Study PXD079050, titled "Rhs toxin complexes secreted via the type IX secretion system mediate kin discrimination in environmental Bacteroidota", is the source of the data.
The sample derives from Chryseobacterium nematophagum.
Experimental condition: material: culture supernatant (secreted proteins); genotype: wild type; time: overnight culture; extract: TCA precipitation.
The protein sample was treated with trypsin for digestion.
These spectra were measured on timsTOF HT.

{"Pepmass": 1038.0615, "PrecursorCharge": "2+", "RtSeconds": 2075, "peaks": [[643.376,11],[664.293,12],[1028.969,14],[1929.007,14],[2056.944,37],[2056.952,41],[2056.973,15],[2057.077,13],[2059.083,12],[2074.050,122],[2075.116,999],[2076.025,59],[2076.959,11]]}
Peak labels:
643.376	y6
664.293	b6
1929.007	b18
2075.116	prec
Best match: YNALSDVKDQLGKNPTAIK
Confidence: 0.60